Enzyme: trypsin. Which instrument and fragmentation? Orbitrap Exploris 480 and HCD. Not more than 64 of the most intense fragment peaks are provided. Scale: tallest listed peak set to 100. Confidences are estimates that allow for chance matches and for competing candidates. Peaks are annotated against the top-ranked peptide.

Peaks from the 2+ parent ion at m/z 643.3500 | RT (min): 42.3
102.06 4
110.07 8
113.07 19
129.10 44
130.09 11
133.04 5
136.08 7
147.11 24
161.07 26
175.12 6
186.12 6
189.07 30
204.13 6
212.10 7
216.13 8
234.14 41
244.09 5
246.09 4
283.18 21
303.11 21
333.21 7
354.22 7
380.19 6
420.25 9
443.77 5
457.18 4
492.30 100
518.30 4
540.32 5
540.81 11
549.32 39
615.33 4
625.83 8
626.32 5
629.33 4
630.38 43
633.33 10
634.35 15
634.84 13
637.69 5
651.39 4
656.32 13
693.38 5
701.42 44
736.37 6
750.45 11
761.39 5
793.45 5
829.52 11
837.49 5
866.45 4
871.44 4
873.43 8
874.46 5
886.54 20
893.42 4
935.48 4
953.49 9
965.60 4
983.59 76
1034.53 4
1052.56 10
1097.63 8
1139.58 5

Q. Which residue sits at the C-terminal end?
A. Lysine, written K.

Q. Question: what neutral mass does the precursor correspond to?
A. Computed: 1284.685 Da. Method: (m/z − 1.00728) × 2.

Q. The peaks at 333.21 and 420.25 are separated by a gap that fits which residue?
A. Peak-to-peak difference 87.04; matches serine (S), residue mass 87.03.

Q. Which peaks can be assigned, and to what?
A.
147.11  y1 +K
234.14  y2 +S
333.21  y3 +V
420.25  y4 +S
630.38  y6 +PL
701.42  y7 +A
829.52  y8 +K
886.54  y9 +G
443.77  y9^2
983.59  y10 +P
492.30  y10^2
1097.63  y11 +N
549.32  y11^2
189.07  b2 +GM
303.11  b3 +N
457.18  b5 +PG
656.32  b7 +KA
866.45  b9 +PL
953.49  b10 +S
1052.56  b11 +V
1139.58  b12 +S
129.10  y1-H2O
130.09  y1-NH3
216.13  y2-H2O
540.81  y11-NH3^2
935.48  b10-H2O
161.07  a2
186.12  int(GK)
212.10  int(NP)
246.09  int(MN)
283.18  int(PGK)
354.22  int(PGKA)

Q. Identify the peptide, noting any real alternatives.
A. GMNPGKAPLSVSK
Estimated probability: 0.99

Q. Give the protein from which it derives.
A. Ion-translocating oxidoreductase complex subunit G (rnfG, A0A139L7H9, Bacteroides intestinalis), residues 145 to 157.

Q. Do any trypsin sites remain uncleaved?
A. The number of missed sites is 1: after K6.

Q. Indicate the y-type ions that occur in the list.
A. y1, y2, y3, y4, y6, y7, y8, y9, y10 and y11.